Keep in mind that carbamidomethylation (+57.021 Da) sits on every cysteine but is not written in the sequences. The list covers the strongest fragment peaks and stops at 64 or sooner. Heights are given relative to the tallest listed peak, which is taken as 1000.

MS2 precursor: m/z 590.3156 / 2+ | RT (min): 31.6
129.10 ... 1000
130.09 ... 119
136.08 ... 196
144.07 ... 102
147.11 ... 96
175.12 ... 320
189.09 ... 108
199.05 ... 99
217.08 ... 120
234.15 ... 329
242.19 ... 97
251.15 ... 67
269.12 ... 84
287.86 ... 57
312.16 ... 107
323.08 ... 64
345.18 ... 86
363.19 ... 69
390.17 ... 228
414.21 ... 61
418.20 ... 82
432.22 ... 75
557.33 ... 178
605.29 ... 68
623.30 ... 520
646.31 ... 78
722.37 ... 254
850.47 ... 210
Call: DTLKVPYESK
Estimated probability: 0.65
Not ruled out: DTIKVPYESK (confidence 0.30)
I/L variants: identical fragment masses.
Annotated peaks for the first candidate: y1 (147.11), y2 (234.15), y3 (363.19), y5 (623.30), y5++ (312.16), y6 (722.37), y7 (850.47), b2 (217.08), b5 (557.33), y1-H2O (129.10), y1-NH3 (130.09), y3-H2O (345.18), y5-H2O (605.29), a2 (189.09), internal-LK (242.19), internal-PYE (390.17), imm Y (136.08)

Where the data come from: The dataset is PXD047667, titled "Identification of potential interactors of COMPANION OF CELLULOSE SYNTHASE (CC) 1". Sample source (organism): Arabidopsis thaliana. Sample conditions: material: seedlings; time: 10 days growth; medium: liquid half-strength Murashige and Skoog with 1% sucrose; extract: microsomal fraction, anti-GFP immunoprecipitation. Digestion enzyme: trypsin. Run on Q Exactive HF, fragmented with HCD.